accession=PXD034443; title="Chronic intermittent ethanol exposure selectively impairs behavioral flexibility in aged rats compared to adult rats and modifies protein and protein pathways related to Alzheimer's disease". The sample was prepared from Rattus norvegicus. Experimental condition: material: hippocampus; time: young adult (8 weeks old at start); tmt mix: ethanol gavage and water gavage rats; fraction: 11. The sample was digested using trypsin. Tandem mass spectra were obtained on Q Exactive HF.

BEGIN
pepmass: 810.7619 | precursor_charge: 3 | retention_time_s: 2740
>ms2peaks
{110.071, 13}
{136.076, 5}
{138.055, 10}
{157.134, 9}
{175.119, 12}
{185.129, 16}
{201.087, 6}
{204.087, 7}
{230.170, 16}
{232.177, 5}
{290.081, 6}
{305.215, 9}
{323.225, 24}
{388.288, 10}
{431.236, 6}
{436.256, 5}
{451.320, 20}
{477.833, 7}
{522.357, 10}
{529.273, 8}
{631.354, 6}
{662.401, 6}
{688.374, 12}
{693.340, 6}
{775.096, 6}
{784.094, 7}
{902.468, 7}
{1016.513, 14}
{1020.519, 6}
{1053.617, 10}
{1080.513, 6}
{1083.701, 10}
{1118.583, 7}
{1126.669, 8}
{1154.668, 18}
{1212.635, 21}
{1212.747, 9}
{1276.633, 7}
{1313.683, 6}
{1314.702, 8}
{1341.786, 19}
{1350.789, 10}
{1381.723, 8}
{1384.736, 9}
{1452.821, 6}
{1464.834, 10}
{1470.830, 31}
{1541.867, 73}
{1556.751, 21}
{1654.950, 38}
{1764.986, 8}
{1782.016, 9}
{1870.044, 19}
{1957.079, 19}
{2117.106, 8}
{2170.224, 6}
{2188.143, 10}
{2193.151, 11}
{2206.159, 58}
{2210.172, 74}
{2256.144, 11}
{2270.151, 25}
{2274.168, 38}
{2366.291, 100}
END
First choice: IAEC(+57.02)SSQLAEEEEK(+304.21)AK(+304.21) [99%]
Molecular formula: C90[13C]14H174N22[15N]4O37S; Theoretical neutral mass: 2429.2605 Da; Bonds covered: 13 of 15; Protein: Myosin-10 (Myh10, Q9JLT0); Species: Rattus norvegicus
Labelled peaks:
y1 451.320
y2 522.357
y3^2 477.833
y4 1083.701
y5 1212.747
y6 1341.786
y7 1470.830
y8 1541.867
y9 1654.950
y11 1870.044
y12 1957.079
y13 2117.106
b2 185.129
y7-H2O 1452.821
y10-H2O 1764.986
a2 157.134
whole tag 305.215